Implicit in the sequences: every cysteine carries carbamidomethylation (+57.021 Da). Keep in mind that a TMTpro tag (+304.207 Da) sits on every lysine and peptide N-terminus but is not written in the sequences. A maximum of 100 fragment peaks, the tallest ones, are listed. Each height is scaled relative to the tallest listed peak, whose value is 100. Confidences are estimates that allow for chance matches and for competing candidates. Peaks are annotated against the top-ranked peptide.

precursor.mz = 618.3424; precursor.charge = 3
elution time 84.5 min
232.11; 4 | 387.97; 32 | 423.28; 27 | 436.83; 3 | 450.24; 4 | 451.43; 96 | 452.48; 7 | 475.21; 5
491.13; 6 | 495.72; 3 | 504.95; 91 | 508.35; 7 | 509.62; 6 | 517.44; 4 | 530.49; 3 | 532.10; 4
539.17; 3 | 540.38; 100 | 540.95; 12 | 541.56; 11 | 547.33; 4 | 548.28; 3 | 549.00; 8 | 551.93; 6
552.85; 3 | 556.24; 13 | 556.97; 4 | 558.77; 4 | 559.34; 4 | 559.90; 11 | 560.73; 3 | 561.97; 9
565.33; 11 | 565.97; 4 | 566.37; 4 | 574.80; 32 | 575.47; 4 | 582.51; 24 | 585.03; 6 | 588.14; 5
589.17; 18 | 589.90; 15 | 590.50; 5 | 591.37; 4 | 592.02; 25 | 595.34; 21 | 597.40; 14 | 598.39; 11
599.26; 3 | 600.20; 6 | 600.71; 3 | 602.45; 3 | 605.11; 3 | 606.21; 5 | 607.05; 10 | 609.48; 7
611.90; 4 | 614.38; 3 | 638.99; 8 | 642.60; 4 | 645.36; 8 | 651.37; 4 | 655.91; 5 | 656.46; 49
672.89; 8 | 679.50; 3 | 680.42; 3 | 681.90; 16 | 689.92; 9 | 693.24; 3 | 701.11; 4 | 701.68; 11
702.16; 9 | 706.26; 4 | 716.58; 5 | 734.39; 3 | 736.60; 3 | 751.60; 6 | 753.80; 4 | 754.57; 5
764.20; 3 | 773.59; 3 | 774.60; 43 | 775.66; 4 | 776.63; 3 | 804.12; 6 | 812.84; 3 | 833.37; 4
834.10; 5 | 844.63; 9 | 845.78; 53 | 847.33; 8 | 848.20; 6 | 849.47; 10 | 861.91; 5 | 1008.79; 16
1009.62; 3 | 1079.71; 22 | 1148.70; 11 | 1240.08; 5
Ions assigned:
y1 +K	451.43
y3 +CY	774.60
y3 2+	387.97
y7 2+	605.11
b4	716.58
b7 +EYA	1079.71
b7 2+	540.38
b9 2+ +CY	702.16
b5 2+ or y4 2+	423.28
y5 2+ or b6 2+	504.95
y4 or b5	845.78
b6 or y5	1008.79
y1 iso1	452.48
y3 iso1	775.66
Sequence: LINAEYACYK (99%)
Elemental formula: C72[13C]14H135N15[15N]4O23S | Calculated monoisotopic mass: 1852.0050 Da | Mass error: +0.2 ppm | Intensity explained: 44% | Bond coverage: 4 of 9 | Precursor neutral mass: 1852.005 Da | Order not fixed by the main ion series: L1-N3, E5-A7, C8-Y9

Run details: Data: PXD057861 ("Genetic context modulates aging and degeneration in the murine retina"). Organism(s): Mus musculus. Proteomics part of a multi-omics study of retinal aging across nine genetically diverse mouse strains (C57BL/6J, 129S1/SvImJ, NZO/HlLtJ, WSB/EiJ, CAST/EiJ, PWK/PhJ, NOD/ShiLtJ, A/J, BALB/cJ) at 4, 12 and 18+ months in both sexes. Retinal samples were randomized into TMTpro 16-plex multiplexes with a pooled carrier channel, so each run mixes strains and ages. Half retinas extracted in methanol:acetonitrile:water, protein pellets resolubilized, reduced, alkylated, trypsin digested, C18 cleaned, TMTpro 16-plex labelled with pooled carrier; nanoLC 180 min on Orbitrap Eclipse with FAIMS, SPS MS3 real-time search, positive mode. Sample conditions: material: retina; mixed conditions: nine mouse strains at 4, 12 and 18 months, both sexes, plus pooled carrier channel. Digestion enzyme: trypsin. Setup: Orbitrap Eclipse, CID. Fragment m/z values are accurate only to about 0.5.